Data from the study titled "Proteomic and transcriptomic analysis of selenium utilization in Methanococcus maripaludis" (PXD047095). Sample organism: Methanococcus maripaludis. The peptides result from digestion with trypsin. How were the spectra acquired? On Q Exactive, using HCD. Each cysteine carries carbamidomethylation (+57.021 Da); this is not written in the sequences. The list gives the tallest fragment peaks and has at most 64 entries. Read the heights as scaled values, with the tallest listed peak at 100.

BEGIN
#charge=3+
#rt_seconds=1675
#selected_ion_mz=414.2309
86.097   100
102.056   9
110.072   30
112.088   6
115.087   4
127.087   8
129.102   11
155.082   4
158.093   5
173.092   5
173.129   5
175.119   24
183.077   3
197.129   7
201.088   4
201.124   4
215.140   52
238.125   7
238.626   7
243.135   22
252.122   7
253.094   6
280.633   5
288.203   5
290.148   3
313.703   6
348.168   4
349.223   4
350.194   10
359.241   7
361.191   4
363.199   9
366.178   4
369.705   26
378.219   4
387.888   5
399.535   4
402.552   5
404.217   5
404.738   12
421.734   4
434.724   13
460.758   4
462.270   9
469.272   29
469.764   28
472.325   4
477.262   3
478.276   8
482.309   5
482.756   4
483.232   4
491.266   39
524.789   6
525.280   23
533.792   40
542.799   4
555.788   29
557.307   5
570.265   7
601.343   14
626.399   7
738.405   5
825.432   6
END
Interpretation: (+43.01)-LELSHRVTSR, probability 0.90
Mods: carbamylation on the N-terminus; Precursor mass error: +2.0 ppm; Cleavages seen: 7 of 9; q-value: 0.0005; Precursor neutral mass: 1239.671 Da
Ions assigned:
  175.119 y1
  363.199 y3
  462.270 y4
  378.219 y6++
  421.734 y7++
  478.276 y8++
  542.799 y9++
  533.792 b9++
  158.093 y1-NH3
  601.343 y5-NH3
  738.405 y6-NH3
  369.705 y6-NH3++
  825.432 y7-NH3
  469.272 y8-H2O++
  469.764 y8-NH3++
  525.280 b9-NH3++
  129.102 a1
  173.129 int(LS-CO)
  201.124 int(LS)
  215.140 int(EL-CO)
  243.135 int(EL)
  86.097 Imm-L/I
  102.056 Imm-E
  110.072 Imm-H
  112.088 Imm-R-NH3